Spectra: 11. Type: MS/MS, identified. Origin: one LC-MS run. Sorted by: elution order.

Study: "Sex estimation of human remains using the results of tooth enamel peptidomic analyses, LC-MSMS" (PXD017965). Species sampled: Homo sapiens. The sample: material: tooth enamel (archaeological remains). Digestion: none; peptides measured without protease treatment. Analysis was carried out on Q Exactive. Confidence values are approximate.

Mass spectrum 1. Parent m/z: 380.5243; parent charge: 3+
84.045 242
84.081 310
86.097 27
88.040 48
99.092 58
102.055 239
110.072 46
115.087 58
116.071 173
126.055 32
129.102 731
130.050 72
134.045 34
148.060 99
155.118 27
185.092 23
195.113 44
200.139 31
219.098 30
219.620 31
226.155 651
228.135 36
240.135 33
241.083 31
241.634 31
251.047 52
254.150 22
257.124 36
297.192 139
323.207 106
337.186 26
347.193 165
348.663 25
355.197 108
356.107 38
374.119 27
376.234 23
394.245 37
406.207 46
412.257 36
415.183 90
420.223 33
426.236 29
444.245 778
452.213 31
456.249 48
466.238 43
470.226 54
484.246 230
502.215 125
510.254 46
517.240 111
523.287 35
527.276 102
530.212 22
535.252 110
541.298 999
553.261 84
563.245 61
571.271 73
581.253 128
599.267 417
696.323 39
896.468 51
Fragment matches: y1 +E (148.060); y2 +A (219.098); y3 +K (347.193); y4 +P (444.245); y5 +P (541.298); b2 +PK (226.155); b3 +E (355.197); b5 +ED (599.267); b6 +P (696.323); b6(2+) (348.663); y1-18 (130.050); y4-18 (426.236); y5-18 (523.287); b3-18 (337.186); b5-18 (581.253); a5 (571.271); internal-PP (195.113); internal-KA (200.139); internal-PKA (297.192); internal-PPK (323.207); internal-EED-18 (356.107); internal-EED (374.119); internal-PPKA (394.245); internal-KEED (502.215); imm. E-18 (84.045); imm. K-17 (84.081); imm. D (88.040); imm. E (102.055)
Potential peptides: {"PKEEDPPKAE": 0.99}
Mods: none; Mass error: +0.4 ppm; Backbone bonds with an ion: 7 of 9; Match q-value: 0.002

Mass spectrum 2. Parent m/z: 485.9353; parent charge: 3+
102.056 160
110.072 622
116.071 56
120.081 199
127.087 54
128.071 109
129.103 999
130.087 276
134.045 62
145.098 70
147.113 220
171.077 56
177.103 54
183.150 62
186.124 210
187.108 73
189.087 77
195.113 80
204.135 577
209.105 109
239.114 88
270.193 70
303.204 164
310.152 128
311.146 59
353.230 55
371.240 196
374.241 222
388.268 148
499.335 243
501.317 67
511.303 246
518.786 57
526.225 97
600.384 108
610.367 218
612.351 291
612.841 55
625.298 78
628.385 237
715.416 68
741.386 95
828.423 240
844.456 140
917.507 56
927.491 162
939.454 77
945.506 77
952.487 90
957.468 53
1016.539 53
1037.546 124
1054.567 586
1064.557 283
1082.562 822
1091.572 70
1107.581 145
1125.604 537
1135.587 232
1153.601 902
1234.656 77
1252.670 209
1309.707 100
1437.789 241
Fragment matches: y1 +K (147.113); y2 +G (204.135); y3 +V (303.204); y4 +A (374.241); y5 +H (511.303); y6 +T (612.351); y7 +E (741.386); y8 +S (828.423); y9 +E (957.468); b2 +RI (270.193); b3 +T (371.240); b3(2+) (186.124); b4 +K (499.335); b5 +E (628.385); b6 +S (715.416); b7 +E (844.456); b8 +T (945.506); b9 +H (1082.562); b10 +A (1153.601); b11 +V (1252.670); y1-18 (129.103); y1-17 (130.087); y2-17 (187.108); y9-18 (939.454); b2-17(2+) (127.087); b3-18 (353.230); b5-18 (610.367); b8-18 (927.491); b9-18 (1064.557); b10-18 (1135.587); b11-18 (1234.656); a5 (600.384); a8 (917.507); a9 (1054.567); a10 (1125.604); internal-HA (209.105); internal-TH (239.114); internal-THA (310.152); imm. E (102.056); imm. H (110.072)
Potential peptides: {"RITKESETHAVGK": 0.99}
Mods: none; Mass error: -0.0 ppm; Backbone bonds with an ion: 11 of 12; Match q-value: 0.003

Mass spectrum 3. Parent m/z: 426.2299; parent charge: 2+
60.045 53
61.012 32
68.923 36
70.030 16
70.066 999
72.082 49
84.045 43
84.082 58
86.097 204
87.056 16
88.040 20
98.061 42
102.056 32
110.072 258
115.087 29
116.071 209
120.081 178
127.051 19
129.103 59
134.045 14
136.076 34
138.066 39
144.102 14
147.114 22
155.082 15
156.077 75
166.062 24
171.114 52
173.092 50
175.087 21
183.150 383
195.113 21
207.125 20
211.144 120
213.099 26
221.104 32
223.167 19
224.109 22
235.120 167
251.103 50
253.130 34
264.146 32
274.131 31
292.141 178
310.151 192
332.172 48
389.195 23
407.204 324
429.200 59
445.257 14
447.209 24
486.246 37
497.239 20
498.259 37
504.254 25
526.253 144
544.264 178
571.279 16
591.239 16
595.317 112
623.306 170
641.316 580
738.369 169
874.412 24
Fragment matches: y1 +P (116.071); y2 +H (253.130); y3 +G (310.151); y4 +P (407.204); y5 +H (544.264); y6 +P (641.316); y7 +P (738.369); b2 +LP (211.144); b4 +PH (445.257); y1-18 (98.061); y2-18 (235.120); y3-18 (292.141); y4-18 (389.195); a2 (183.150); internal-PG (155.082); internal-PP (195.113); internal-PPH (332.172); internal-HPGH (429.200); internal-PPHPG (486.246); internal-PHPGH (526.253); internal-PPHPGH (623.306); imm. P (70.066); imm. L/I (86.097); imm. H (110.072)
Potential peptides: {"LPPHPGHP": 0.85, "PLPPHPGH": 0.15}
Another sequence also explains some of the peaks.
Mods: none; Mass error: +0.3 ppm; Backbone bonds with an ion: 7 of 7; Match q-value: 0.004

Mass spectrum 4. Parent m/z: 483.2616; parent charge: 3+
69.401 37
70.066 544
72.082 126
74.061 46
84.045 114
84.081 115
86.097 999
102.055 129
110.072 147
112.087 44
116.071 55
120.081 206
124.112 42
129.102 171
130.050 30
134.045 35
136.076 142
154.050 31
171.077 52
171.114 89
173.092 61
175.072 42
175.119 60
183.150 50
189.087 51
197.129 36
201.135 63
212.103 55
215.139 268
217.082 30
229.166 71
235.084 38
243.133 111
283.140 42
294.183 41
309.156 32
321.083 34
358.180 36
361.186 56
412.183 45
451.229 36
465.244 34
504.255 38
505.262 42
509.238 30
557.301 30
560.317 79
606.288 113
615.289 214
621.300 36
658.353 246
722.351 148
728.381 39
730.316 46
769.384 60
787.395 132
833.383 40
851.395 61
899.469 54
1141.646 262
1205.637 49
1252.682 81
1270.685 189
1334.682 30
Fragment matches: y1 +R (175.119); y5 (560.317); y10 (1205.637); y11 +E (1334.682); b2 +LE (243.133); y10-64 (1141.646); y11-64 (1270.685); a2 (215.139); imm. T (74.061); imm. E-18 (84.045); imm. L/I (86.097); imm. E (102.055); imm. R-17 (112.087)
Potential peptides: {"LETM[Oxidation]RQLGSLQR": 0.90}
Mods: oxidation on M4; Mass error: +1.2 ppm; Backbone bonds with an ion: 4 of 11; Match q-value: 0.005

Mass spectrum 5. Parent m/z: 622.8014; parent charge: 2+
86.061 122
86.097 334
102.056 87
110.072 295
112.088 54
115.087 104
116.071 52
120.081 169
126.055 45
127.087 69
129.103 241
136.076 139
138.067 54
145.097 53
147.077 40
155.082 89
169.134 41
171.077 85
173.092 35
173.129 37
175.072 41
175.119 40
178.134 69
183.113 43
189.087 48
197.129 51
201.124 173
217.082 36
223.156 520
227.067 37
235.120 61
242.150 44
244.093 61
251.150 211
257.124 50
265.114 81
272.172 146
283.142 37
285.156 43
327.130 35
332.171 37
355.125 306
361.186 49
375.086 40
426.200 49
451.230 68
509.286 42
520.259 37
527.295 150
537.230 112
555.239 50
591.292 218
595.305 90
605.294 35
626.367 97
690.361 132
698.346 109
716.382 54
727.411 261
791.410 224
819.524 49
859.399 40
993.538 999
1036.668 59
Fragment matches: y1 +R (175.119); y2 +P (272.172); y4 +M[Oxidation]T (520.259); y5 +A (591.292); y6 +V (690.361); y7 +T (791.410); b2 +[Gln->pyro-Glu]-QD (227.067); b3 +Q (355.125); b5 +VT (555.239); y5-64 (527.295); y6-64 (626.367); y7-64 (727.411); b5-18 (537.230); a3 (327.130); imm. R-17 (112.088)
Potential peptides: {"[Gln->pyro-Glu]-QDQVTVAM[Oxidation]TPR": 0.99}
Mods: cyclisation to pyroglutamate on the N-terminus and oxidation on M8; Mass error: +1.3 ppm; Backbone bonds with an ion: 8 of 10; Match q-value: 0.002

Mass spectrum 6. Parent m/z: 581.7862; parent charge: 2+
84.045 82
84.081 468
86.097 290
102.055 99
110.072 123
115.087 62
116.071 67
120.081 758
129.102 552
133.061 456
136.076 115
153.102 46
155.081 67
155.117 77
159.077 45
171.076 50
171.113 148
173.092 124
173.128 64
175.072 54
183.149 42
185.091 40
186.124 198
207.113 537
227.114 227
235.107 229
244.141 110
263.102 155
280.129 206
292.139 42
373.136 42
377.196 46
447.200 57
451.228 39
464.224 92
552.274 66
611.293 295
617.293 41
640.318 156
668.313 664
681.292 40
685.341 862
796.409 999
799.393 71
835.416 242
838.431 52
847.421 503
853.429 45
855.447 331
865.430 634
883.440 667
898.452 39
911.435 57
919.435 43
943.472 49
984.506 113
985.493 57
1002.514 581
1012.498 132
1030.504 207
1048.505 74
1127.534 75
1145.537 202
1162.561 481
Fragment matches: y1 +N (133.061); y2 +F (280.129); y5 +GKS (552.274); y8 +YGF (919.435); b2 +SR (244.141); b4 +YG (464.224); b5 +F (611.293); b6 +G (668.313); b7 +K (796.409); b8 +S (883.440); b9 +F (1030.504); y2-17 (263.102); b2-17 (227.114); b4-17 (447.200); b8-18 (865.430); b9-18 (1012.498); a6 (640.318); a8 (855.447); a9 (1002.514); prec (1162.561); internal-GK (186.124); internal-SF-28 (207.113); internal-SF (235.107); imm. K-17 (84.081); imm. F (120.081); imm. Y (136.076)
Potential peptides: {"SRYGFGKSFN": 0.99}
Mods: none; Mass error: +1.0 ppm; Backbone bonds with an ion: 7 of 9; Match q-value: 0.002

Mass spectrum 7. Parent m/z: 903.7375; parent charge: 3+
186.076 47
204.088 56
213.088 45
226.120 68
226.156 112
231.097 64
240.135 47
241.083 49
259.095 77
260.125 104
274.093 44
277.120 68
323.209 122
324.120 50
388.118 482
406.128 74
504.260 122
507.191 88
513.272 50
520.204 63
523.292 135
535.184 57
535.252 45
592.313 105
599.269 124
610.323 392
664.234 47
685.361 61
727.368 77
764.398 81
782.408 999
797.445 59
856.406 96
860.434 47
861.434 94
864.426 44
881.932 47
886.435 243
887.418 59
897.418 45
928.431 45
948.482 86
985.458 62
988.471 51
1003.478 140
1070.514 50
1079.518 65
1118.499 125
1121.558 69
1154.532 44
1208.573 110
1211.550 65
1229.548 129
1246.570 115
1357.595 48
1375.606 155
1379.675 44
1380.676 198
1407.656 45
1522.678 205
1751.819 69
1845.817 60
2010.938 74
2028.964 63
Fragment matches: y3 +SPG (260.125); y7 (685.361); y8 +P (782.408); y9 +D (897.418); y13 (1380.676); b2 +EE (259.095); b3 +M[Oxidation] (406.128); y8-18 (764.398); y18-17 (2010.938); b2-18 (241.083); b3-18 (388.118); b4-18 (535.184); b5-18 (664.234); a2 (231.097); internal-PPK (323.209); internal-PKAES (513.272); internal-FEQD (520.204); internal-PPKAE (523.292); internal-PKEED (599.269); internal-PPKAES (610.323)
Potential peptides: {"EEM[Oxidation]FEQDFEKPKEEDPPKAESPG": 0.90}
Mods: oxidation on M3; Mass error: +4.0 ppm; Backbone bonds with an ion: 7 of 22; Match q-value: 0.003

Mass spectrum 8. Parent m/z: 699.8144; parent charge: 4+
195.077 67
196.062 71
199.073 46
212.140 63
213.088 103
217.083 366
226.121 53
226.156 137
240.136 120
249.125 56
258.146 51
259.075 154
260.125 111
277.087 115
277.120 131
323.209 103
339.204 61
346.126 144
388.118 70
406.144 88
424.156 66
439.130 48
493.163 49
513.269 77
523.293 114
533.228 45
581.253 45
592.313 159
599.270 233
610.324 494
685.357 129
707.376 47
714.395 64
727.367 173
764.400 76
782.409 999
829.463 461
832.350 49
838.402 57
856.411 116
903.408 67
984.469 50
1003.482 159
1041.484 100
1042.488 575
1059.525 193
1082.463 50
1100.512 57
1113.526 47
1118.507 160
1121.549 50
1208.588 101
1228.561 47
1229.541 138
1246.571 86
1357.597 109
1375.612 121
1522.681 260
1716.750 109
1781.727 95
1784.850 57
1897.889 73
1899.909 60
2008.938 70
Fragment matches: y3 +SPG (260.125); y7 (685.357); y8 +P (782.409); y17 (1899.909); b2 +SE (217.083); b3 +E (346.126); b4 +M[Oxidation] (493.163); y8-18 (764.400); b2-18 (199.073); internal-PPK (323.209); internal-EM[Oxidation]F-18 (406.144); internal-EM[Oxidation]F (424.156); internal-PKAES (513.269); internal-PPKAE (523.293); internal-PKEED (599.270); internal-PPKAES (610.324)
Potential peptides: {"SEEM[Oxidation]FEQDFEKPKEEDPPKAESPG": 0.90}
Mods: oxidation on M4; Mass error: +5.9 ppm; Backbone bonds with an ion: 7 of 23; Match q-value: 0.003

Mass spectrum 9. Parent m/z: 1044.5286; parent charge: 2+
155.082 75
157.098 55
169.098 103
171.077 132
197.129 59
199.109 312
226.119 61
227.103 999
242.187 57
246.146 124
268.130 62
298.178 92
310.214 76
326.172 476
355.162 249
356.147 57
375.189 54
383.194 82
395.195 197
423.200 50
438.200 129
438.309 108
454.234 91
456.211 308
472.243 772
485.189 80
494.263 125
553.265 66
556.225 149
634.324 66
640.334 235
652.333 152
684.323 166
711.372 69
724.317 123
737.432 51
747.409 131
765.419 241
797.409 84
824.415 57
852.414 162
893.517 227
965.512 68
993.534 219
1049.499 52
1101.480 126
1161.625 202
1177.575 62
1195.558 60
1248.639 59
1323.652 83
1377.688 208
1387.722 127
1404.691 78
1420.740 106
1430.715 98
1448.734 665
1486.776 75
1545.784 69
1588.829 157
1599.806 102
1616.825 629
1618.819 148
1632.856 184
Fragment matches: y3 +VGA (246.146); y4 +E (375.189); y5 +P (472.243); y7 +PA (640.334); y8 +A (711.372); y12 (1195.558); y13 +K (1323.652); y16 +PVL (1632.856); b2 +PE (227.103); b3 +Q (355.162); b4 +T (456.211); b5 +P (553.265); b6 +V (652.333); b7 +L (765.419); b8 +K (893.517); b12 (1377.688); b13 +A (1448.734); b14 +P (1545.784); b15 +A (1616.825); y5-18 (454.234); b4-18 (438.200); b6-18 (634.324); b7-18 (747.409); b13-18 (1430.715); b15-17 (1599.806); a2 (199.109); a13 (1420.740); a15 (1588.829); internal-VG (157.098); internal-AP (169.098); internal-PV (197.129); internal-LK (242.187); internal-TPV (298.178); internal-PVL (310.214); internal-PEV (326.172); internal-PEE (356.147); internal-PEVG (383.194); internal-PAPE (395.195); internal-PVLK (438.309); internal-PEEE (485.189); internal-PAPEV (494.263); internal-PEEEA (556.225)
Potential peptides: {"PEQTPVLKPEEEAPAPEVGA": 0.99}
Mods: none; Mass error: +0.2 ppm; Backbone bonds with an ion: 13 of 19; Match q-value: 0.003

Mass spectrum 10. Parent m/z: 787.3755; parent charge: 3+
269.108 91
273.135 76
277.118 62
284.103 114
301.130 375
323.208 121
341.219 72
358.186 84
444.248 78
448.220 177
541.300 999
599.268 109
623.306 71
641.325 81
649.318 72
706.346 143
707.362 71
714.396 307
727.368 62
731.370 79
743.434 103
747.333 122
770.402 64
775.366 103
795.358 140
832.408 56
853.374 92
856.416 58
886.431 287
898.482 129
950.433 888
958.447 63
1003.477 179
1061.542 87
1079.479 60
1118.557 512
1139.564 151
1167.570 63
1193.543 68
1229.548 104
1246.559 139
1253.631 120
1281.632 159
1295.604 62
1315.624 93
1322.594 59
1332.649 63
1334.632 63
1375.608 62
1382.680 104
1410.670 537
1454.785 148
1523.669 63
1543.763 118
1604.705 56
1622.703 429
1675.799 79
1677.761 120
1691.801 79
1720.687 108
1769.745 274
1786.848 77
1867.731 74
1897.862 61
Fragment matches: y5 (649.318); y6 +G (706.346); y7 +M[Oxidation] (853.374); y8 +P (950.433); y9 +E (1079.479); b6 (714.396); b8 +PS (898.482); b9 +Y (1061.542); b10 +G (1118.557); b11 +Y (1281.632); b11(2+) (641.325); b12 +E (1410.670); y8-64 (886.431); a11 (1253.631); a12 (1382.680); internal-GGW (301.130)
Potential peptides: {"SIRPPYPSYGYEPM[Oxidation]GGWLHH": 0.90}
Mods: oxidation on M14; Mass error: +8.6 ppm; Backbone bonds with an ion: 9 of 19; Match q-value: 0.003

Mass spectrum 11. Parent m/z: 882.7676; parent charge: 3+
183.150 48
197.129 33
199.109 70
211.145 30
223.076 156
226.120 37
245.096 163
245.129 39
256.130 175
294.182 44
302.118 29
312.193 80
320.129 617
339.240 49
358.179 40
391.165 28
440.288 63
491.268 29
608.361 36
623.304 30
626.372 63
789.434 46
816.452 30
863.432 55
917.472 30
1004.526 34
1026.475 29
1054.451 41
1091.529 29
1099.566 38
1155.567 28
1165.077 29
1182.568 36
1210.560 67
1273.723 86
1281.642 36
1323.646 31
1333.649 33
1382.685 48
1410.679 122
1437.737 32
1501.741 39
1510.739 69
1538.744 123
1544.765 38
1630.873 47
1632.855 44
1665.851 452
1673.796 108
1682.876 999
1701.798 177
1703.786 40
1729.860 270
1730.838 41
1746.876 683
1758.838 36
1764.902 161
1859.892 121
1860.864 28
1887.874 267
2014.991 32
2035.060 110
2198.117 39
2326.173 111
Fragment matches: y2 +M[Oxidation]G (223.076); y3 +P (320.129); b2 +TP (199.109); b3 +L (312.193); b4 +K (440.288); b5 +W (626.372); b6 +Y (789.434); b8 +QS (1004.526); b10 +IR (1273.723); b13 +PPY (1630.873); b17 (2035.060); b18 +Y (2198.117); b18(2+) (1099.566); y3-64 (256.130); y3-18 (302.118); b3-18 (294.182); b5-18 (608.361); b19-17(2+) (1155.567); prec(2+) (1323.646); internal-PLK (339.240); internal-PPY (358.179)
Potential peptides: {"TPLKWYQSIRPPYPSYGYEPM[Oxidation]G": 0.90}
Mods: oxidation on M21; Mass error: +7.0 ppm; Backbone bonds with an ion: 12 of 21; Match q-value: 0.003